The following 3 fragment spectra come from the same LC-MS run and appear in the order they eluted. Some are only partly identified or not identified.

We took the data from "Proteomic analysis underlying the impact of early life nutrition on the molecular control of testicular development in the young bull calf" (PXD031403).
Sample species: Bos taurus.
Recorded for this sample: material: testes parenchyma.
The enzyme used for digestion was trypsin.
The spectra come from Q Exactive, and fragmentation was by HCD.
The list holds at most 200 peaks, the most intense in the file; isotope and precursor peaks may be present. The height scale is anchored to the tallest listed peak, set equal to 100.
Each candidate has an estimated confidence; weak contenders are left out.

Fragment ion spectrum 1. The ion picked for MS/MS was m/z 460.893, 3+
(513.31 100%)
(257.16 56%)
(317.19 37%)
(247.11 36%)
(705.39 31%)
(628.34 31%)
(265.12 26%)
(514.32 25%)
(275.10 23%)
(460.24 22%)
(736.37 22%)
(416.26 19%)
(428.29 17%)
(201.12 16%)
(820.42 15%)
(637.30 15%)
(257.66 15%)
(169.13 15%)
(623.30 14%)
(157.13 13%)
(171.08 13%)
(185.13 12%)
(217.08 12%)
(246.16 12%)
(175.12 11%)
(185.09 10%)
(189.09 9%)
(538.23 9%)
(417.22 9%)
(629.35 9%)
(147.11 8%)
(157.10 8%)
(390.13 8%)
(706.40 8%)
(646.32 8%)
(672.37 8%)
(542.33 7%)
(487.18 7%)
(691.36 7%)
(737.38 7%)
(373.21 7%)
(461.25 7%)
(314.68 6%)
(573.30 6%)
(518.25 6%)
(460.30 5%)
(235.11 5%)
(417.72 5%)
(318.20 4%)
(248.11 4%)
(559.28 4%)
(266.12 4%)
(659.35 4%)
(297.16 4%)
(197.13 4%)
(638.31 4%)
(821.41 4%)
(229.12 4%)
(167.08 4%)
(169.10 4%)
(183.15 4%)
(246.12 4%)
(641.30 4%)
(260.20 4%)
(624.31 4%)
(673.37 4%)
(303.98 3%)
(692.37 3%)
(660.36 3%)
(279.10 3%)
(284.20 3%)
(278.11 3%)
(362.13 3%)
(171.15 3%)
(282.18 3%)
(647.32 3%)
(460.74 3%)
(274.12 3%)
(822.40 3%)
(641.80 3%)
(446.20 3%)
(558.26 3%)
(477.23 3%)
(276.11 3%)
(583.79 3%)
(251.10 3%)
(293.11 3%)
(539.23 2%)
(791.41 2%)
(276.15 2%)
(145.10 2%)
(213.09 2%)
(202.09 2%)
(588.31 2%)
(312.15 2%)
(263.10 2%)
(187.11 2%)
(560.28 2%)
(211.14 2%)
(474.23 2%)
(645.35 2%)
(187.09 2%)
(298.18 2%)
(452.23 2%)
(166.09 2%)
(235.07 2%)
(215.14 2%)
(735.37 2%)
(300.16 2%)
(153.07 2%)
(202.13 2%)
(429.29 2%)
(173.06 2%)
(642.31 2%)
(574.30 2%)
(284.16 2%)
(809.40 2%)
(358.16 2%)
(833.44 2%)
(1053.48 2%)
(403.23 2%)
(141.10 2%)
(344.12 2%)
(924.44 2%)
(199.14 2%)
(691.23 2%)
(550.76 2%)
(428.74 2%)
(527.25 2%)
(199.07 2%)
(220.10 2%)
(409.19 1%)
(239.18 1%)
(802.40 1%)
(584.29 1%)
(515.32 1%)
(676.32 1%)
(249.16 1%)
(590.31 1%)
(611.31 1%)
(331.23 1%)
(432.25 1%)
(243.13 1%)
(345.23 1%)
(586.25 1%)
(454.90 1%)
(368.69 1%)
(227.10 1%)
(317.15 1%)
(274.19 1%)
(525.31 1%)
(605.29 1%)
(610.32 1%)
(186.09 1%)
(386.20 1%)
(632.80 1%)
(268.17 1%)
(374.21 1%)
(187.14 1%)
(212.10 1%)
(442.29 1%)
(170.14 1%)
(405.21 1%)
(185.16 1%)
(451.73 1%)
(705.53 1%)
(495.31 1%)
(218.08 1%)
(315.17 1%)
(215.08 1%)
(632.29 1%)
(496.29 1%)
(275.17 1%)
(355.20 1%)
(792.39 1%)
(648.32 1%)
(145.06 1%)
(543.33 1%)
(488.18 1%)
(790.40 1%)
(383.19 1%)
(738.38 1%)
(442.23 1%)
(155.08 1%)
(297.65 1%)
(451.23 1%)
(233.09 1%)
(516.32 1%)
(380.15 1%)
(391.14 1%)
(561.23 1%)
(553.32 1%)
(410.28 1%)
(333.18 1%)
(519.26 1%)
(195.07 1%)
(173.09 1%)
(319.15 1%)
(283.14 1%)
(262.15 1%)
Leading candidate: VDLEDYKN(+0.98)QQK - 0.70
Matched peaks:
- y1+, 147.11
- y2+, 275.17
- y3+, 403.23
- y4+, 518.25
- y6+, 809.40
- y6++, 405.21
- y7+, 924.44
- y8+, 1053.48
- y8++, 527.25
- y9++, 583.79
- y10++, 641.30
- y2-H2O+, 257.16
- y3-NH3+, 386.20
- y6-NH3+, 792.39
- y10-H2O++, 632.29
- a2+, 187.11
- y4+ iso1, 519.26
- y9++ iso1, 584.29
- y10-H2O++ iso1, 632.80
- y10++ iso1, 641.80

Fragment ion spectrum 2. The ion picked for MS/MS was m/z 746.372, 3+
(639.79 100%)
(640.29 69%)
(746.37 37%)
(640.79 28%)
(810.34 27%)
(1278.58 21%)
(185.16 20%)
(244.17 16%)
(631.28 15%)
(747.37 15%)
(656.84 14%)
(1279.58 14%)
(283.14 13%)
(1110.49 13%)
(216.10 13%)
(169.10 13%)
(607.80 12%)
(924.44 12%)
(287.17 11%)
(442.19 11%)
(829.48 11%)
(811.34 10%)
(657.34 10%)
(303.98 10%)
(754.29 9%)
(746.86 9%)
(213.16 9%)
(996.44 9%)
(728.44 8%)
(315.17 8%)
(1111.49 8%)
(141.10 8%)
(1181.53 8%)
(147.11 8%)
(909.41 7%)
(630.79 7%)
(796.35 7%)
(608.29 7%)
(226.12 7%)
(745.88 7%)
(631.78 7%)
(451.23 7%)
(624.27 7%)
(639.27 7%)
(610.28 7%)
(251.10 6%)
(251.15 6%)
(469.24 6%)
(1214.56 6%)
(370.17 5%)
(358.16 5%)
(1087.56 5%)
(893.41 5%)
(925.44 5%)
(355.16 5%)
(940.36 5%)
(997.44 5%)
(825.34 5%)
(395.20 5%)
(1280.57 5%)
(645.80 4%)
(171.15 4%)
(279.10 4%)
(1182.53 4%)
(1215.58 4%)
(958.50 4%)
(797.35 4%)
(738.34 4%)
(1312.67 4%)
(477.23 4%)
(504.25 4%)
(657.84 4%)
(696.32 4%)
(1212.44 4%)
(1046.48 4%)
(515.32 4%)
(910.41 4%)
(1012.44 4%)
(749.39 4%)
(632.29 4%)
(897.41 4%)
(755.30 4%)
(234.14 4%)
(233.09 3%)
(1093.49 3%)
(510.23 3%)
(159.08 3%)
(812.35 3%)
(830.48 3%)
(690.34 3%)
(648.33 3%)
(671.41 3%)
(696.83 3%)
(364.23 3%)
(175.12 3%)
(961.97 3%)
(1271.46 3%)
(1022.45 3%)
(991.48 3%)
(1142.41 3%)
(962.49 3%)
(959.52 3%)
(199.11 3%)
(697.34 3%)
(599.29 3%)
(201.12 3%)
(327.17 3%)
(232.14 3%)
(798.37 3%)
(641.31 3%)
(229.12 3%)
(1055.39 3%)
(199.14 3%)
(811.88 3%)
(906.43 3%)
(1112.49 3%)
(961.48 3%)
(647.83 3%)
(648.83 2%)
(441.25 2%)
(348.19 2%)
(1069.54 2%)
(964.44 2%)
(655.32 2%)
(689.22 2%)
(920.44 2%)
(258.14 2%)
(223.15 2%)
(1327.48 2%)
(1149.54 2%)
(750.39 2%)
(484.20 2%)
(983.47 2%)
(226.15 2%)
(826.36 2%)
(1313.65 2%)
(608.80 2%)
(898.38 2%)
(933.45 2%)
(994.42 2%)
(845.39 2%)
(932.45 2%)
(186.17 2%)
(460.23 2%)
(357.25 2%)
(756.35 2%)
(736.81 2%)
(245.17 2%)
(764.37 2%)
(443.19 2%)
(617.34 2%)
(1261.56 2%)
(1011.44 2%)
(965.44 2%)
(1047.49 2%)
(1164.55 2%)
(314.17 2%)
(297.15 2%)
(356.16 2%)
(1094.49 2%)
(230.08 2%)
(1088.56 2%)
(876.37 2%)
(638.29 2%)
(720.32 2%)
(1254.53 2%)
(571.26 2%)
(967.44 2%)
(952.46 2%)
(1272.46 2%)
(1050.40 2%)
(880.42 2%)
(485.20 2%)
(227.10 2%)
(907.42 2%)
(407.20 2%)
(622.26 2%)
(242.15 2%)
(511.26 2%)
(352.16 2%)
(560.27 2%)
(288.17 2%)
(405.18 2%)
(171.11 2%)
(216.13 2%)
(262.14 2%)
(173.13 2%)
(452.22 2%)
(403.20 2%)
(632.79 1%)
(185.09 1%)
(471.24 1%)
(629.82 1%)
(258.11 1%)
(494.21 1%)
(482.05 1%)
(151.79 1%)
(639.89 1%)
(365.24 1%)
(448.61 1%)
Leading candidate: TGGVPTQDPAPQEETGGVSALPK at M+1 - 0.90
Formula: C95H154N26O36 | Explained intensity: 17% | Bonds covered: 12 of 22
Matched peaks:
- y1+, 147.11
- y2+, 244.17
- y3+, 357.25
- y5+, 515.32
- y7+, 671.41
- y9+, 829.48
- y11+, 1087.56
- y13+, 1312.67
- y13++, 656.84
- y19++, 961.48
- b2+, 159.08
- b3+, 216.10
- b4+, 315.17
- b8+, 756.35
- b10+, 924.44
- y2-H2O+, 226.15
- y13-H2O++, 647.83
- y13-NH3++, 648.33
- b4-H2O+, 297.15
- b8-H2O+, 738.34
- b10-H2O+, 906.43
- b10-NH3+, 907.42
- b13-NH3+, 1261.56
- a4+, 287.17
- VSA internal, 258.14
- PTQ internal, 327.17
- PQE internal, 355.16
- PTQD internal, 442.19
- PTQDPA internal, 610.28
- y2+ iso1, 245.17
- a4+ iso1, 288.17
- y13-NH3++ iso1, 648.83
- y13++ iso1, 657.34
- y13++ iso2, 657.84
- b10+ iso1, 925.44

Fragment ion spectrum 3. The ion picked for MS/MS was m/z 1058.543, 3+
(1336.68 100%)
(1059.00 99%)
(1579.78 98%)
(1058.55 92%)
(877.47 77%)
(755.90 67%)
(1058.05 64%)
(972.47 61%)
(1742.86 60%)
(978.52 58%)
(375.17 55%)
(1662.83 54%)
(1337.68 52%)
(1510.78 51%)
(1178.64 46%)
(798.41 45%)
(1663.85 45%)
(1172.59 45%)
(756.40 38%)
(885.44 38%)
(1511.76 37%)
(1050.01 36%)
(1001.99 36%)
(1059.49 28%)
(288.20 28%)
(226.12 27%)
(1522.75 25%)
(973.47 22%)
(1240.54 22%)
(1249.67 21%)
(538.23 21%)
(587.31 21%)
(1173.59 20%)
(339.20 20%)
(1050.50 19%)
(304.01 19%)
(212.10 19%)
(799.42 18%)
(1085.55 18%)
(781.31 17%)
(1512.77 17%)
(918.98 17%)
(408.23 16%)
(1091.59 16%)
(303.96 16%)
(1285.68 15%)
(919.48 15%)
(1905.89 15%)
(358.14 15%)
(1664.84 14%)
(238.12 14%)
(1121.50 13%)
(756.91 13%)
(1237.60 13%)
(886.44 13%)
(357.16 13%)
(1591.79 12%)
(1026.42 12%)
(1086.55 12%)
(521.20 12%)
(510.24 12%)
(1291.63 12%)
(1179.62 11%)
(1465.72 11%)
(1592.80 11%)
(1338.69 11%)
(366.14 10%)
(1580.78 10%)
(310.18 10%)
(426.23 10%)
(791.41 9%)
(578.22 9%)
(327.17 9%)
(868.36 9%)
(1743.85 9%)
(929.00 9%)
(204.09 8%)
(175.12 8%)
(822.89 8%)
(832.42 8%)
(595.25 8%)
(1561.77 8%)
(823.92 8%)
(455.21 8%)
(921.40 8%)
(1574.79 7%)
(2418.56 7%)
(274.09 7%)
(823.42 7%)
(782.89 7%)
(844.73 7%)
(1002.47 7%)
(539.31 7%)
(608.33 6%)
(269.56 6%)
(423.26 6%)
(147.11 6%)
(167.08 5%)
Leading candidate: TSSPALVHTLDDVPSAAPQLSLSSPNPSDIR at M+1 - 0.90
Formula: C136H222N38O49 | Explained intensity: 37% | Bonds covered: 13 of 30
Matched peaks:
- y1+, 175.12
- y2+, 288.20
- y5+, 587.31
- y7+, 798.41
- y8+, 885.44
- y9+, 972.47
- y10+, 1085.55
- y11+, 1172.59
- y12+, 1285.68
- y14+, 1510.78
- y14++, 755.90
- y15++, 791.41
- y18++, 918.98
- b12+, 1237.60
- b13+, 1336.68
- b16+, 1591.79
- b17+, 1662.83
- y15-NH3++, 782.89
- PSAA internal, 327.17
- PQL internal, 339.20
- y14++ iso1, 756.40
- y14++ iso2, 756.91
- y7+ iso1, 799.42
- y8+ iso1, 886.44
- y18++ iso1, 919.48
- y9+ iso1, 973.47
- y10+ iso1, 1086.55
- y11+ iso1, 1173.59
- b13+ iso1, 1337.68
- b13+ iso2, 1338.69
- b16+ iso1, 1592.80